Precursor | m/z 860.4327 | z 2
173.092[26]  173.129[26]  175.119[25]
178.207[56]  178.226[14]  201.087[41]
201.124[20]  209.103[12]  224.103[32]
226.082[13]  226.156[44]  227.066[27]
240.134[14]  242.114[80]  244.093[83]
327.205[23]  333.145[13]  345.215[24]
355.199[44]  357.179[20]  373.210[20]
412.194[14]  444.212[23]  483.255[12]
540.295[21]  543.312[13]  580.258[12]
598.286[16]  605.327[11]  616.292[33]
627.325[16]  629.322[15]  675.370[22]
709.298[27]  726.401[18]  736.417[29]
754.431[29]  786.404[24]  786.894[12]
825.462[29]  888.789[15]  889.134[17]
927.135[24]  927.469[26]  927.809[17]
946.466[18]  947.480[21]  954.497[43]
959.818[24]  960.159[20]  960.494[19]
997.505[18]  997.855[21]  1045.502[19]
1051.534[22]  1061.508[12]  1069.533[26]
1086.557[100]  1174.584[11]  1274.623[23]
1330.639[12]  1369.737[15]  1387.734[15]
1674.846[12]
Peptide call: ATSIQDW(ox)VQKTIAEN
ID confidence: possible, 40%
Fragment assignments: y3 at 333.145, y6 at 675.370, b2 at 173.092, b4 at 373.210, b6 at 616.292, b9 at 1045.502, b11 at 1274.623, b12 at 1387.734, y2-18 at 244.093, y7-17 at 786.404, y9-18 at 1086.557, y11-17 at 1330.639, b3-18 at 242.114, b4-18 at 355.199, b5-18 at 483.255, b6-18 at 598.286, b12-18 at 1369.737, a4 at 345.215, int(IQD) at 357.179, int(SIQD) at 444.212

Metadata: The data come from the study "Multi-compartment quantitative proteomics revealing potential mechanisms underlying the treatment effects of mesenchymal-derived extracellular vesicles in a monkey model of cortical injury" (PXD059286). The sample is from Macaca mulatta. Sample details: material: depleted plasma; health: cortical injury of primary motor cortex; time: 14 days after injury (before second infusion). Digestion enzyme: trypsin. Mass spectrometer Orbitrap Fusion Lumos, fragmentation HCD.